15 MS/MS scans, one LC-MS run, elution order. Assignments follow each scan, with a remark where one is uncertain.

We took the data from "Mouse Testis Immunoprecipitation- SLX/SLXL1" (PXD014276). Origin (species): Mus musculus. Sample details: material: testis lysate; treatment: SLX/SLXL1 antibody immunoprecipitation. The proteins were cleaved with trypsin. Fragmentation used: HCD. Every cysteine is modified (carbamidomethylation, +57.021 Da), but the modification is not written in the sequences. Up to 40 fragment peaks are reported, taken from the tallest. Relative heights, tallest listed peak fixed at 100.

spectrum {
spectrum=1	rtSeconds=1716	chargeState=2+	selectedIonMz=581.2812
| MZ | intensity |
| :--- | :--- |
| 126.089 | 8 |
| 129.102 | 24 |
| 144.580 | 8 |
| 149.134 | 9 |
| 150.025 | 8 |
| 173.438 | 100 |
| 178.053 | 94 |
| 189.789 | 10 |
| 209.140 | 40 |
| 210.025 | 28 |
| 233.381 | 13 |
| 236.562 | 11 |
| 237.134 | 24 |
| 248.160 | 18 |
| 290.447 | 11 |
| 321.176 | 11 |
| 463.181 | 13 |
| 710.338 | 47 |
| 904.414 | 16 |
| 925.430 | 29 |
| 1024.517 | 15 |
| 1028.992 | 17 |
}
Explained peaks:
248.160 → y2 +TK
710.338 → y6
925.430 → y8 +SQ
237.134 → b2 +HV
129.102 → y1-H2O
209.140 → a2
463.181 → PSYD internal
Potential peptides: {"HVSQPSYDTK": "strong"}
Error: +1.4 ppm; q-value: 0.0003; From protein: Ciliary microtubule inner protein 6 (Cimip6, Q5SPV6); Species: Mus musculus; Order taken from the database: H1-V2, S3-Q4, P5-D8, T9-K10

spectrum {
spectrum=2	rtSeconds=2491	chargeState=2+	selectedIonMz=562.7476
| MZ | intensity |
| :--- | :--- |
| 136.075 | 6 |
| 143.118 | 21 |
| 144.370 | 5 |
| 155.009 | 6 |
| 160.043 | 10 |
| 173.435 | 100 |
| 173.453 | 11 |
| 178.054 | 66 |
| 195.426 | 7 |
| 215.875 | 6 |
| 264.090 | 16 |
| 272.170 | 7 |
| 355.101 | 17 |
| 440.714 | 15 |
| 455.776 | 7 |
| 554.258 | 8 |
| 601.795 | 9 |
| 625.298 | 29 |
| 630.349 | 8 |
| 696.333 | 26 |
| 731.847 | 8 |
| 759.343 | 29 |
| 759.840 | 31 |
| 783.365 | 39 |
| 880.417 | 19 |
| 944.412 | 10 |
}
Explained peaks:
554.258 → y4
625.298 → y5 +A
696.333 → y6 +A
783.365 → y7 +S
880.417 → y8 +P
440.714 → y8^2
136.075 → Y immonium
Potential peptides: {"EDPSAAESYR": "very strong"}
Error: +2.2 ppm; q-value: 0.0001; From protein: PAS domain-containing serine/threonine-protein kinase (Pask, Q8CEE6); Species: Mus musculus; Order taken from the database: E1-D2, E7-R10

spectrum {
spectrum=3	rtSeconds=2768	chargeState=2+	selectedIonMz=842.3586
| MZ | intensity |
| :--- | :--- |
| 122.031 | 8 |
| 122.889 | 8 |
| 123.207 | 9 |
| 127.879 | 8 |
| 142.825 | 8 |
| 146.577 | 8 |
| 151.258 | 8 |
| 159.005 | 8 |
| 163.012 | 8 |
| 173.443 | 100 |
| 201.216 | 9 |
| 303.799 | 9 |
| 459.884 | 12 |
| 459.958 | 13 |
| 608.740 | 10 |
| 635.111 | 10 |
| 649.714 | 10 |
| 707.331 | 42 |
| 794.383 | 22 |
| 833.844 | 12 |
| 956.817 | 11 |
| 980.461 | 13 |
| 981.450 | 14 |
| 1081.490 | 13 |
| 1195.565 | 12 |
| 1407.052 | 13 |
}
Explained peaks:
794.383 → y7
980.461 → y9 +GE
1081.490 → y10 +T
833.844 → prec-NH3^2
Potential peptides: {"QDMNNTGESCATISR": "weak"}

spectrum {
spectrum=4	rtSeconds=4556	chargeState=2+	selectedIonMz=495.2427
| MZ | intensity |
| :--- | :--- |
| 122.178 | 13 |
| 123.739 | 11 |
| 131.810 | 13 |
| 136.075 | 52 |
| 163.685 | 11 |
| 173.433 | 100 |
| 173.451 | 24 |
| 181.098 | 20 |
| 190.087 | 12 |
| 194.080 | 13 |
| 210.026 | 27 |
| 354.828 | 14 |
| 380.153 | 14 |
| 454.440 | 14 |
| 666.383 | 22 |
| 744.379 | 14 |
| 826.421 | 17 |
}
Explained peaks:
666.383 → y6
826.421 → y7 +C
136.075 → Y immonium
Potential peptides: {"YCLTSFAK": "strong"}
Error: +2.1 ppm; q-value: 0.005; From protein: Zinc finger MYND domain-containing protein 10 (Zmynd10, Q99ML0); Species: Mus musculus; Order taken from the database: L3-K8

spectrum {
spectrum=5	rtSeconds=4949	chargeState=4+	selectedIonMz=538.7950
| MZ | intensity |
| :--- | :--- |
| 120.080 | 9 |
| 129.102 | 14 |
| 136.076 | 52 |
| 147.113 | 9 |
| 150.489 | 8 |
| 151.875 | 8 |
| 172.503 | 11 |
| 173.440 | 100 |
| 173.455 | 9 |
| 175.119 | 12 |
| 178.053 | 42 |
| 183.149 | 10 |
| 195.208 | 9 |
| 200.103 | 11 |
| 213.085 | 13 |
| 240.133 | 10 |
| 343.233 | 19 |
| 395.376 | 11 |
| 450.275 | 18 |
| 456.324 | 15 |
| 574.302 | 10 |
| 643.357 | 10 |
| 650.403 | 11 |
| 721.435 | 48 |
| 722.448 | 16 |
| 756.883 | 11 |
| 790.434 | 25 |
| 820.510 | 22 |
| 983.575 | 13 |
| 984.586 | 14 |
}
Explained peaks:
147.113 → y1 +K
343.233 → y3 +PV
456.324 → y4 +L
650.403 → y6 +GH
721.435 → y7 +A
820.510 → y8 +V
983.575 → y9 +Y
129.102 → y1-H2O
240.133 → b2-NH3
120.080 → b2-H2O^2
450.275 → b4-NH3
200.103 → GAA internal
136.076 → Y immonium
984.586 → y9 13C
Potential peptides: {"QKPLPDGAAQYYVAGHLPVK": "strong"}
Error: +1.5 ppm; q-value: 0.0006; From protein: WD and tetratricopeptide repeats protein 1 (Wdtc1, Q80ZK9); Species: Mus musculus; Order taken from the database: Q1-Y11, G15-H16, P18-V19

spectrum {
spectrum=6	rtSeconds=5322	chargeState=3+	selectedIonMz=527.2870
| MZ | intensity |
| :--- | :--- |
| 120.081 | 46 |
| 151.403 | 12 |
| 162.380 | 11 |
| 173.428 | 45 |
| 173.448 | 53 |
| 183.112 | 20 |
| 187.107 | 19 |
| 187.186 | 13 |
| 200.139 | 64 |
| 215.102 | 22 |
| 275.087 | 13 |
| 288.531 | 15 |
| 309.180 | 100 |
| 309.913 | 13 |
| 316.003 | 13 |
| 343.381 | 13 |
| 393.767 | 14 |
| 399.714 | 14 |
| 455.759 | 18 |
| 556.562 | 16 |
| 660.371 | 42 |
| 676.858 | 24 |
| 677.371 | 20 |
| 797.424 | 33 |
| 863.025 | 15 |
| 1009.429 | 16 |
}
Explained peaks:
660.371 → y6
797.424 → y7 +H
455.759 → y8^2 +L
676.858 → y12^2
200.139 → a2
Potential peptides: {"NLDVLDLHGNQITK": "strong"}
Error: +1.6 ppm; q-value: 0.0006; From protein: Leucine-rich repeat-containing protein 49 (Lrrc49, Q91YK0); Species: Mus musculus; Order taken from the database: N1-L2, D3-D6, G9-K14

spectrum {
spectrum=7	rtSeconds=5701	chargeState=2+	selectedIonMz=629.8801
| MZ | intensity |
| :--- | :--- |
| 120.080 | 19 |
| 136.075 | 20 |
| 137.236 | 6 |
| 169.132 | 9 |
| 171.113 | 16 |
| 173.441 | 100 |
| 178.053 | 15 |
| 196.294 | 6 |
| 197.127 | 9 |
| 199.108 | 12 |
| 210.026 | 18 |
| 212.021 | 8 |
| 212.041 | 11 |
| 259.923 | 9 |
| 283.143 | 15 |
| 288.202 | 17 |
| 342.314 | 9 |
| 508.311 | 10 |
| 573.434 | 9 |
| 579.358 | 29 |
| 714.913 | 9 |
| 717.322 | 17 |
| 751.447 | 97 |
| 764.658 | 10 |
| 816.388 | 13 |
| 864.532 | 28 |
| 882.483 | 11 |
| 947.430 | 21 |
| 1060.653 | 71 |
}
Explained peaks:
751.447 → y7
864.532 → y8 +L
1060.653 → y10 +PV
579.358 → y11^2 +P
199.108 → b2 +TP
508.311 → b5 +PVL
171.113 → a2
169.132 → PV-CO internal
197.127 → PV internal
Potential peptides: {"TPPVLPAPLTPR": "strong"}
Error: +0.9 ppm; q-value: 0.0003; From protein: Centrosomal protein of 170 kDa protein B (Cep170b, Q80U49); Species: Mus musculus; Order taken from the database: P3-V4, P6-R12

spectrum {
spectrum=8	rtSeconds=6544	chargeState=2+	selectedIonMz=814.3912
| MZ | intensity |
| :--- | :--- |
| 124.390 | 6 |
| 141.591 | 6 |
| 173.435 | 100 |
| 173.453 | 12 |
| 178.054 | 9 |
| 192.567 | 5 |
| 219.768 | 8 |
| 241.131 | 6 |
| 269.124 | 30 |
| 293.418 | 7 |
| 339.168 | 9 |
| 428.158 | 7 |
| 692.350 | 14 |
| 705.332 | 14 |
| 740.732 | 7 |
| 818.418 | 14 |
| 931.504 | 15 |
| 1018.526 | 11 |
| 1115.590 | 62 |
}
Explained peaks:
705.332 → y5
818.418 → y6 +L
931.504 → y7 +L
1018.526 → y8 +S
1115.590 → y9 +P
692.350 → y12^2 +PGN
269.124 → PGN internal
Potential peptides: {"DEPGNPSLLENTWR": "strong"}
Error: +2.5 ppm; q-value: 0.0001; From protein: Spermatogenesis-associated protein 1 (Spata1, Q9D5R4); Species: Mus musculus; Order taken from the database: D1-E2, P3-N5, E10-R14

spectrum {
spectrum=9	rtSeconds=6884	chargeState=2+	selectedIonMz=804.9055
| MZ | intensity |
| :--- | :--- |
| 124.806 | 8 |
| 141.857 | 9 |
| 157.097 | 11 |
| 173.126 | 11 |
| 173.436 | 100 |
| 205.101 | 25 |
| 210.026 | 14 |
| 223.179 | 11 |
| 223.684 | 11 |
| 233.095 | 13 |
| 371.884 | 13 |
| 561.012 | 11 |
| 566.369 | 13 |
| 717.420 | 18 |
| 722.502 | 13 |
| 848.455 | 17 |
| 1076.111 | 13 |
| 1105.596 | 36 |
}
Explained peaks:
717.420 → y6
848.455 → y7 +M
1105.596 → y10 +GTV
233.095 → b2 +TM
205.101 → a2
Potential peptides: {"TMGDVGTVMSLEQIK": "strong"}
Error: +4.1 ppm; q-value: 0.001; From protein: WD repeat-containing protein 19 (Wdr19, Q3UGF1); Species: Mus musculus; Order taken from the database: T1-M2, G3-V5, G6-V8, S10-K15

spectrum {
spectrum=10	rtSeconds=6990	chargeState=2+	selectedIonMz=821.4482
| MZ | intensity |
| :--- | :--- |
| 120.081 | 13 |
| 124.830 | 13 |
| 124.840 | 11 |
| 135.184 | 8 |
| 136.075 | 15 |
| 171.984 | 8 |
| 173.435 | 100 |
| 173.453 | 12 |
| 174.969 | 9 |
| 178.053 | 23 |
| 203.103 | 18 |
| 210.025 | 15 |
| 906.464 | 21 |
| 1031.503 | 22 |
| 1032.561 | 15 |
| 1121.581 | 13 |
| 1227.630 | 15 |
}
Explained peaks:
203.103 → y2 +SP
1031.503 → b9
1227.630 → b11 +PV
136.075 → Y immonium
Potential peptides: {"STSLYQLHTPVVLSP": "weak"}

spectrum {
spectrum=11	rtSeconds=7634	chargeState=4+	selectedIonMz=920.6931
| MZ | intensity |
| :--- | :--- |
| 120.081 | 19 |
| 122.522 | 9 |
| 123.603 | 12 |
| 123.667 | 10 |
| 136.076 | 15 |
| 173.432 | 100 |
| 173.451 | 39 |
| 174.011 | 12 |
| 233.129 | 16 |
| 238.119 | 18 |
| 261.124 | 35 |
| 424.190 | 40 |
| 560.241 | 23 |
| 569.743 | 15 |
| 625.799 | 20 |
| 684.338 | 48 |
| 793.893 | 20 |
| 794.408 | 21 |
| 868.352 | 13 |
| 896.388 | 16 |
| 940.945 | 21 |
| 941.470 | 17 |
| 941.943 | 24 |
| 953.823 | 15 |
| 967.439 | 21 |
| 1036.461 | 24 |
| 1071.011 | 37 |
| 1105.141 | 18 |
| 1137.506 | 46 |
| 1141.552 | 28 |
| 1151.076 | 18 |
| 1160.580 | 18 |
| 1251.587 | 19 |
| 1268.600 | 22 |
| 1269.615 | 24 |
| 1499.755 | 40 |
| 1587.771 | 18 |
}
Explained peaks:
684.338 → y5
1160.580 → y9
1499.755 → y12 +PEL
793.893 → y13^2 +S
940.945 → y15^2 +YM
1071.011 → y17^2 +PY
896.388 → b8
967.439 → b9 +A
1268.600 → b12 +STL
1036.461 → b10-H2O
1137.506 → b11-H2O
569.743 → b11-NH3^2
1251.587 → b12-NH3
625.799 → b12-H2O^2
233.129 → PY-CO internal
261.124 → PY internal
424.190 → PYY internal
120.081 → F immonium
136.076 → Y immonium
1269.615 → b12 13C
Potential peptides: {"VLENHGDMASTLIGTPYYMSPELFSNKPYNYK": "strong"}
Error: +1.6 ppm; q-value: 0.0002; From protein: Serine/threonine-protein kinase Nek4 (Nek4, Q9Z1J2); Species: Mus musculus; Order taken from the database: V1-M8, S10-L12, I13-T15, P16-Y17, Y18-M19, P21-L23, F24-K27, P28-K32

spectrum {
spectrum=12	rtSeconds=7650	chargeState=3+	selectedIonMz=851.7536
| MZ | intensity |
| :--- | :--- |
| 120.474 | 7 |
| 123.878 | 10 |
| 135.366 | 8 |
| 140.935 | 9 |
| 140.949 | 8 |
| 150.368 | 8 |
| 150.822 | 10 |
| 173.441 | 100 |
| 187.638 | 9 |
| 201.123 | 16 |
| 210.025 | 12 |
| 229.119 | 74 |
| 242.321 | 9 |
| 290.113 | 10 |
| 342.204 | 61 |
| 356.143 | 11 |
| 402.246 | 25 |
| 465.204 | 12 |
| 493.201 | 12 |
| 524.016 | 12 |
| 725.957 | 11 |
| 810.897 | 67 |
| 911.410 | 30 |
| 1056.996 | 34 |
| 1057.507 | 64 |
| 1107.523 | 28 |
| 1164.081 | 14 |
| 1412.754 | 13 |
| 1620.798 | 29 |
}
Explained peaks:
402.246 → y4
911.410 → y8
1107.523 → y10 +PV
1620.798 → y15
810.897 → y15^2
1056.996 → y19^2
229.119 → b2 +VE
342.204 → b3 +L
201.123 → a2
356.143 → PEE internal
493.201 → PEEH internal
1057.507 → y19^2 13C
Potential peptides: {"VELVPEEHPPFTAPVSFCDLGGR": "strong"}
Error: +0.8 ppm; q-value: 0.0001; From protein: PAS domain-containing serine/threonine-protein kinase (Pask, Q8CEE6); Species: Mus musculus; Order taken from the database: V1-E2, P5-H8, P9-A13, P14-V15, S16-D19, L20-R23

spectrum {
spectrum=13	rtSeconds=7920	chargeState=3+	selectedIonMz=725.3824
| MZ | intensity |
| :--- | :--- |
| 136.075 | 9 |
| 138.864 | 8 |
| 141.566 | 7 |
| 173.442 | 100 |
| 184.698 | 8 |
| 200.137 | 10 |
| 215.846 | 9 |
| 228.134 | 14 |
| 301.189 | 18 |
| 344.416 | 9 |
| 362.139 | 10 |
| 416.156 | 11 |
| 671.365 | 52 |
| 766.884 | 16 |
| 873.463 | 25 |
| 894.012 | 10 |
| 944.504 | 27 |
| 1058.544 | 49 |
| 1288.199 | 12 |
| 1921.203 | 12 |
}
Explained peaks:
671.365 → y5
873.463 → y7 +TT
944.504 → y8 +A
1058.544 → y9 +N
766.884 → y13^2
228.134 → LN internal
362.139 → MET internal
136.075 → Y immonium
Potential peptides: {"TSLNLLMETLNATTPHYVR": "strong"}
Error: +2.4 ppm; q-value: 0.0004; From protein: Unconventional myosin-Vb (Myo5b, P21271); Species: Mus musculus; Order taken from the database: T1-L6, M7-L10, P15-R19

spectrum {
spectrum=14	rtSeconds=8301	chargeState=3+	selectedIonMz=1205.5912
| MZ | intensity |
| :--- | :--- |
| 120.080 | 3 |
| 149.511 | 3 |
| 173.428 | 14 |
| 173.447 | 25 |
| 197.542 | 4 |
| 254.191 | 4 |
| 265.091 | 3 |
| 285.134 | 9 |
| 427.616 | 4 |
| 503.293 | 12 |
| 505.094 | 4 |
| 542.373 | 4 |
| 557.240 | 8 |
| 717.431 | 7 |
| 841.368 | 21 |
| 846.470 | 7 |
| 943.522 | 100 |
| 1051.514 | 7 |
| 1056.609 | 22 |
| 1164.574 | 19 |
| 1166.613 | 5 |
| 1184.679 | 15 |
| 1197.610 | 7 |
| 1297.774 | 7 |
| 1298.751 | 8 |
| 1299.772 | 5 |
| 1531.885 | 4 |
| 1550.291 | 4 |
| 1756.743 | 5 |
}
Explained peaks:
503.293 → y4
717.431 → y6 +TL
846.470 → y7 +E
943.522 → y8 +P
1056.609 → y9 +L
1184.679 → y10 +Q
285.134 → b2 +HF
841.368 → b7
1051.514 → b9 +PL
1164.574 → b10 +L
557.240 → PACVE internal
120.080 → F immonium
Potential peptides: {"HFPACVEPLLGTNCEETQSFLQLPETLSQLR": "strong"}
Error: -0.8 ppm; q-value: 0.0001; From protein: Tripartite motif-containing 80 (Trim80, Q3V061); Species: Mus musculus; Order taken from the database: H1-F2, P3-E7, P8-L9, G11-L21, T26-L27, S28-R31

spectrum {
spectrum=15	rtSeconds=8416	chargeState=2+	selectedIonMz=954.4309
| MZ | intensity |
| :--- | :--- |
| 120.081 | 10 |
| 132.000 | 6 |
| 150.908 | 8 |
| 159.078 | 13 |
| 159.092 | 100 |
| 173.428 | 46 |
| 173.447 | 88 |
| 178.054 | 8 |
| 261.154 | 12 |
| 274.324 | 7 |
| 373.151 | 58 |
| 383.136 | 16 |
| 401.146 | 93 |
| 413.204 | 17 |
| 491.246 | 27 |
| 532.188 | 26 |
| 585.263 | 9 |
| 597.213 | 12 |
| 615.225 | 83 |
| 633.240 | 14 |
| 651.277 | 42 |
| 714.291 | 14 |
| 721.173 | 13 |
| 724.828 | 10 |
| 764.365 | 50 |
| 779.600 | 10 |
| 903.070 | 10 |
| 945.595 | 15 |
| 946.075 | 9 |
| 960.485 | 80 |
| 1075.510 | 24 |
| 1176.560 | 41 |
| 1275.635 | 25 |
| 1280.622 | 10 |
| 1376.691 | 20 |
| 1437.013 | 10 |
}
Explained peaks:
261.154 → y2 +NK
491.246 → y4 +TE
651.277 → y5 +C
764.365 → y6 +L
960.485 → y8 +PV
1075.510 → y9 +D
1176.560 → y10 +T
1275.635 → y11 +V
1376.691 → y12 +T
401.146 → b3 +[+42.0106]-GDW
532.188 → b4 +M
633.240 → b5 +T
383.136 → b3-H2O
615.225 → b5-H2O
714.291 → b6-H2O
373.151 → a3
413.204 → VTDP internal
159.092 → W immonium
Potential peptides: {"[+42.0106]-GDWMTVTDPVLCTENK": "very strong"}
Error: +1.6 ppm; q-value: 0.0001; From protein: Afadin- and alpha-actinin-binding protein (Ssx2ip, Q8VC66); Species: Mus musculus; Order taken from the database: G1-W3, P9-V10, T13-E14, N15-K16